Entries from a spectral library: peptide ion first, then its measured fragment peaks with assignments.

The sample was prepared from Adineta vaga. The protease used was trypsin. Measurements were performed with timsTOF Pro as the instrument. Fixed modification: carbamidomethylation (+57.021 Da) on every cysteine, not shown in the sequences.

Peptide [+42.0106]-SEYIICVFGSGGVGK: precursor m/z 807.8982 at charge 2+
227.124 2
241.082 11 b2-H2O
249.158 4
259.094 9 b2
265.118 2 int EY-CO
293.114 6 int EY
340.158 2
360.228 3 y4
387.190 2
390.241 2 int YII
394.162 27 a3
396.157 2
404.146 6 b3-H2O
417.245 10 y5
422.158 86 b3
477.244 2
484.232 2
502.280 2
504.279 12 y6
505.238 2
507.248 10 a4
517.230 4 b4-H2O
519.255 2
525.280 3
535.208 4
535.241 88 b4
540.781 2 y11^2
543.292 3 y7-H2O
561.300 53 y7
620.251 2
621.266 3
630.312 3 b5-H2O
648.326 40 b5
664.272 5
664.343 2
678.857 2 y13^2
690.352 5 y8-H2O
708.320 3
708.369 61 y8
717.344 5
736.349 2
764.339 7
778.357 3
786.471 2
799.927 2
800.415 2
810.878 4
816.411 12
818.367 2
877.422 3
889.421 2 b7-H2O
907.418 4 b7
930.443 3
950.438 5 y10-NH3
967.469 100 y10
998.613 2
1062.534 2 y11-H2O
1080.553 88 y11
1159.610 3
1193.632 17 y12
1356.700 2 y13
2428.047 2
4832.716 2
5000.000 4
Assignment confidence: 99%

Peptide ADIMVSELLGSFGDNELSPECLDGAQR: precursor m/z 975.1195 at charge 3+
403.202 3 a4
431.198 7 b4
431.238 4 y4
498.221 2
502.269 3 a5
529.227 3
530.266 12 b5
546.263 8 y5
615.251 4
617.294 4 b6
623.302 3 y11^2
629.265 3
651.243 2
659.345 8 y6
675.298 2
688.309 3
700.330 2
707.262 6
728.336 5 b7-H2O
746.340 9 b7
763.326 4
788.381 2
803.328 5
819.378 9 y7
820.347 7
840.401 5
850.355 2
859.421 24 b8
871.368 2
889.363 4
907.380 4
933.434 4
948.417 8 y8
954.491 3 b9-H2O
972.506 16 b9
1021.462 2
1029.529 8 b10
1045.474 100 y9
1116.559 5 b11
1132.504 52 y10
1134.508 3
1149.506 5
1245.584 5 y11
1349.614 2
1660.727 5 y15
1678.767 5 b16
1790.824 3
1807.779 6 y16
1815.761 3
1877.860 2
1933.820 4 y18-H2O
1951.848 25 y18
2046.902 2 y19-H2O
2064.932 16 y19
2178.001 8 y20
2307.058 4 y21
2376.065 3 y22-H2O
2394.087 14 y22
2493.145 5 b23
2496.150 3
2624.233 3 y24
2926.407 3
2926.592 3
5000.000 11
Assignment confidence: 99%

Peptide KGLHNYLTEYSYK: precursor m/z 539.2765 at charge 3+
275.659 4 b5^2
310.177 7 y2
390.719 4
391.246 4
394.165 3 int TEY
397.210 17 y3
408.272 4 a4
419.240 5 b4-NH3
422.220 4
436.269 16 b4
446.736 3
463.183 7
481.194 4 int TEYS
504.330 3
519.262 5
533.283 25 b5-NH3
534.270 4
550.311 22 b5
557.282 4
560.273 41 y4
585.280 6
610.310 3 b10^2
651.328 6
653.307 3
659.313 6 y10^2
668.355 23
671.306 8 y5-H2O
685.380 26 a6
689.316 33 y5
695.365 3 b6-H2O
696.347 35 b6-NH3
713.373 46 b6
738.321 3
764.410 3
772.352 6 y6-H2O
781.436 12
790.363 100 y6
798.465 11 a7
808.432 8
826.457 16 b7
885.438 3 y7-H2O
892.466 8
903.446 37 y7
909.497 7 b8-H2O
1011.560 3
1022.493 5
1039.520 3 b9-NH3
1040.538 4
1056.549 7 b9
1066.507 11 y8
1180.550 3 y9
1260.644 4
1271.609 3
1306.635 4 b11
1318.617 6
1375.748 6
1470.701 4 y12-NH3
1487.722 18 y12
1580.782 7
1584.803 3
1597.811 35
1615.750 5
1615.816 27 parent
1618.829 4
Assignment confidence: 99%